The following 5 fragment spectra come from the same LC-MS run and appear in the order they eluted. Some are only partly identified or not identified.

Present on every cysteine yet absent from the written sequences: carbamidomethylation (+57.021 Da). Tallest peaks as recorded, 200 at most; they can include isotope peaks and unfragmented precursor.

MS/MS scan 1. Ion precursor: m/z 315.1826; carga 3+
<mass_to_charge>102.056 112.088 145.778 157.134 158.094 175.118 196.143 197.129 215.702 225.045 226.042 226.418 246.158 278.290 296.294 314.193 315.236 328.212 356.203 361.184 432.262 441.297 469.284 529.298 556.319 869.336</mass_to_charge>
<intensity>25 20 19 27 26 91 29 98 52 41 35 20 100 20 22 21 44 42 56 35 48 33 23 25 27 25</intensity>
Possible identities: no reliable match

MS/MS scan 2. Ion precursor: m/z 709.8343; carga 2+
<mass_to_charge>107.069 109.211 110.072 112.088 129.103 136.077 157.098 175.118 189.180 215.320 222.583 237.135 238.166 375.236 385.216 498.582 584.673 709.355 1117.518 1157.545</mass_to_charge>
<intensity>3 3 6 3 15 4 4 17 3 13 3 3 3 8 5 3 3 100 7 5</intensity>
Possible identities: no peptide assigned

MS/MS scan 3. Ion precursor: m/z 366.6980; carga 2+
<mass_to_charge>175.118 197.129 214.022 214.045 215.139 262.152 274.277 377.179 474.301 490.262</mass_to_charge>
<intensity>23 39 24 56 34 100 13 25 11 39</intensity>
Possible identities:
- (+42.01)-SIGSAGAK, probability 0.60
Peak annotations: a2 215.14 | y6 490.26

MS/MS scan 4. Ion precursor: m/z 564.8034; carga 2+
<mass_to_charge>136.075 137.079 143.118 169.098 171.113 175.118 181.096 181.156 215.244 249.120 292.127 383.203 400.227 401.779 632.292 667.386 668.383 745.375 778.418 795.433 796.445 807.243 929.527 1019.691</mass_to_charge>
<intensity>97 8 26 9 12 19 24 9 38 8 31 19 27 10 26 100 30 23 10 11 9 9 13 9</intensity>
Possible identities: none found

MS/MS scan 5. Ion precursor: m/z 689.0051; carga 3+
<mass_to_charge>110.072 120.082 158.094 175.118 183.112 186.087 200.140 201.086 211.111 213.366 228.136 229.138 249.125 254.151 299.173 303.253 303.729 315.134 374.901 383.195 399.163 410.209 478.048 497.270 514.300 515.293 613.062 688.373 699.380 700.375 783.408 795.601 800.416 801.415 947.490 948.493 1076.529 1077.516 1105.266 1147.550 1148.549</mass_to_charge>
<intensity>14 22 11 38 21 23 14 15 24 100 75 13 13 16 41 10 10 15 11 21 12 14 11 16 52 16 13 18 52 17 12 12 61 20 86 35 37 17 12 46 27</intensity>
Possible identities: unassigned

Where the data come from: Taxon: Mycobacterium tuberculosis. Sample details: material: cells; medium: Middlebrook 7H9 with OADC; extract: whole-cell lysate, in-gel trypsin digest. The peptides result from digestion with trypsin. Spectra were acquired on Q Exactive.